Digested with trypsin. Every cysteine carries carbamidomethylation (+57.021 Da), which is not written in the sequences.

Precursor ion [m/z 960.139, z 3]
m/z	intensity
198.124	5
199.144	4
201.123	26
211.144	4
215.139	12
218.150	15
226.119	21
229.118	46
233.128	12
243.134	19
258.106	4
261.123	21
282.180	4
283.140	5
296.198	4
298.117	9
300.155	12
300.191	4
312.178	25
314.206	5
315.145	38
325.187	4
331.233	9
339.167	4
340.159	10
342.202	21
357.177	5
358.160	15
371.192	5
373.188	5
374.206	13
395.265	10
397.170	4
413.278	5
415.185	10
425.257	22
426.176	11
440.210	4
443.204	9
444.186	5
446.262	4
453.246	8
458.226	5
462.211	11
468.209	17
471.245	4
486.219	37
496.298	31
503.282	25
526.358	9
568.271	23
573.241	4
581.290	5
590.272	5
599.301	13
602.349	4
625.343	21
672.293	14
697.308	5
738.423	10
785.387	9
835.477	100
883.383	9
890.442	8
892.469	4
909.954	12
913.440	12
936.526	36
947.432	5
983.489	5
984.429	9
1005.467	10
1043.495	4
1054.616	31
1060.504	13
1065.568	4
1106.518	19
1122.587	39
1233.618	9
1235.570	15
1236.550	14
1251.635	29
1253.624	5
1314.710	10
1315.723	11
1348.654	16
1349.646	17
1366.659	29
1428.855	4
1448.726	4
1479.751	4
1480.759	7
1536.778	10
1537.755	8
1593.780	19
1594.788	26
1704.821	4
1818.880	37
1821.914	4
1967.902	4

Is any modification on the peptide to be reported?
Negative.

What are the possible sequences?
IDIEGAWQFPQGGIDEGETPLEALHR, almost certain

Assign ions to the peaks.
int PQ-CO 198.12, a2 201.12, int PL 211.14, int IE-CO 215.14, int PQ 226.12, b2 229.12, int IE 243.13, int EGA 258.11, int PQG 283.14, int IEG 300.16, y2 312.18, a3 314.21, int WQ 315.15, int PQGG 340.16, b3 342.20, int DIE 358.16, int IEGA 371.19, int QFP 373.19, int DIEG 415.19, y3 425.26, int GAWQ 443.20, int EGAW 444.19, int PQGGI 453.25, int WQF 462.21, b4 471.25, y4 496.30, int PQGGID 568.27, b6-H2O 581.29, b6 599.30, y5 625.34, y6 738.42, b7 785.39, y7 835.48, y17^2 909.95, b8 913.44, y8 936.53, y18^2 983.49, b9-NH3 1043.50, b9 1060.50, y9 1065.57, y10 1122.59, y11-H2O 1233.62, y11 1251.64, y12-H2O 1348.65, y12-NH3 1349.65, y12 1366.66, y13 1479.75, y14 1536.78, y15 1593.78, y15 iso1 1594.79, y16-NH3 1704.82, y17 1818.88

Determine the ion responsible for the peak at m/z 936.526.
Peak at m/z 936.526, assigned y8: the last 8 residues (TPLEALHR), charge 1+.

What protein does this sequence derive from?
RNA pyrophosphohydrolase (rppH, O25826, Helicobacter pylori), residues 31 to 56.